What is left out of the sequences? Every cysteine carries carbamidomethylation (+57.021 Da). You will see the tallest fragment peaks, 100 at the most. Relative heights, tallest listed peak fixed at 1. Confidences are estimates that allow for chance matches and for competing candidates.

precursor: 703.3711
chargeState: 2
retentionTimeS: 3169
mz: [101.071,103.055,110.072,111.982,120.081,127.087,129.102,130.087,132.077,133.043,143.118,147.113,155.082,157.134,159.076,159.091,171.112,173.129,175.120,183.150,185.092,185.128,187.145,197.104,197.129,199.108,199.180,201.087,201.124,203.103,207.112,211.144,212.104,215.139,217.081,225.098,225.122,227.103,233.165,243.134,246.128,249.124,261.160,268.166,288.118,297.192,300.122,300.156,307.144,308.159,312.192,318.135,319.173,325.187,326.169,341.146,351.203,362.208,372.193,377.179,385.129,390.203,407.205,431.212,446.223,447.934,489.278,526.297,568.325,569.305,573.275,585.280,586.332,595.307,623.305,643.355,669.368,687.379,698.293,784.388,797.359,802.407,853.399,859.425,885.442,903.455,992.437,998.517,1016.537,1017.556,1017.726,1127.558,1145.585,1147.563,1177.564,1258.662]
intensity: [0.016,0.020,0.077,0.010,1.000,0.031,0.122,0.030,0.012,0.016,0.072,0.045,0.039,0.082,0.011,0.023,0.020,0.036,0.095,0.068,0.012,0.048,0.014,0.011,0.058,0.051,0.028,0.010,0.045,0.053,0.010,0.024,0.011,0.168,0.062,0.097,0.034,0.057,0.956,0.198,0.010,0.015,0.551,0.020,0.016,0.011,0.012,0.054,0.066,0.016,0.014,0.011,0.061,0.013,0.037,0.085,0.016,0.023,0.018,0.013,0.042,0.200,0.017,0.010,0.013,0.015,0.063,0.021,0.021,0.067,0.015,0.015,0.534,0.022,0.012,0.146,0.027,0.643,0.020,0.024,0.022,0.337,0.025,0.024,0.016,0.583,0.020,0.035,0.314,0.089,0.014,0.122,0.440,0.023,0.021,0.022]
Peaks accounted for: 175.12 y1; 319.17 y3; 489.28 y5; 586.33 y6; 687.38 y7; 802.41 y8; 903.46 y9; 1016.54 y10; 1145.59 y11; 1258.66 y12; 261.16 b2; 390.20 b3; 568.33 y6-H2O; 569.31 y6-NH3; 669.37 y7-H2O; 885.44 y9-H2O; 372.19 b3-H2O; 233.17 a2; 362.21 a3; 127.09 int(PG-CO); 143.12 int(GL-CO); 155.08 int(PG); 171.11 int(GL); 187.15 int(LT-CO); 197.13 int(LT-H2O); 199.11 int(TP); 215.14 int(LT); 217.08 int(TD); 225.12 int(LE-H2O); 243.13 int(LE); 268.17 int(PGL); 325.19 int(PGLG); 431.21 int(LTDT); 120.08 imm. F
Match: FLELTDTPGLGSR, confident
Theoretical neutral mass: 1404.7249 Da
Mass error: +2.0 ppm
Intensity explained: 76%
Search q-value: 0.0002
Order not shown by the fragments: G9-L10, G11-S12

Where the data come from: Sample details: organism: Treponema pedis; material: cell pellet. The peptides result from digestion with trypsin. The instrument was Q Exactive.